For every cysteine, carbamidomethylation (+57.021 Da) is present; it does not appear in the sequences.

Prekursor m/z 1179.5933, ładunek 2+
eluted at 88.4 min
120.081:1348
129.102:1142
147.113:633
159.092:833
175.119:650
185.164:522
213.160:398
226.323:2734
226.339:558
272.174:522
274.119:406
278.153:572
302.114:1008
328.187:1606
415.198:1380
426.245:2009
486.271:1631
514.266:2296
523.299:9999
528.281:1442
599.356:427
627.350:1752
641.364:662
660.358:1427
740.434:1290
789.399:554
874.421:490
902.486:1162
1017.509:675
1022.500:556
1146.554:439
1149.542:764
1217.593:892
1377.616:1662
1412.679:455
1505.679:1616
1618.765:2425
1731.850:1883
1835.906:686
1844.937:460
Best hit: LVDWIILQCAEDIEHPPPGR 99%
Modified residues: only the fixed ones
Elemental formula: C106H164N28O31S
Precursor error: -5.0 ppm
Share of listed intensity explained: 80%
Protein: Transgelin-3 (Tagln3, P37805)
Organism: Rattus norvegicus
Order not fixed by the main ion series: L1-V2, P17-G19
Fragment assignments: 175.12: y1; 426.25: y4; 523.30: y5; 660.36: y6; 789.40: y7; 902.49: y8; 1017.51: y9; 1146.55: y10; 1217.59: y11; 1377.62: y12; 1505.68: y13; 1618.77: y14; 1731.85: y15; 1844.94: y16; 213.16: b2; 328.19: b3; 514.27: b4; 627.35: b5; 740.43: b6; 1835.91: b15; 185.16: a2; 486.27: a4; 599.36: a5; 274.12: int(DW-CO); 302.11: int(DW); 415.20: int(DWI); 528.28: int(DWII); 159.09: immonium W

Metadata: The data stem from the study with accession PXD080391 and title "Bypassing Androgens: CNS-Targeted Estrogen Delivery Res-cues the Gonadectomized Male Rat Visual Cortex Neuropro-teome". The sample derives from Rattus norvegicus. Conditions of this sample: strain: Brown Norway; material: visual cortex; treatment: orchiectomy. Digested with trypsin. Instrument of acquisition: Orbitrap Exploris 480.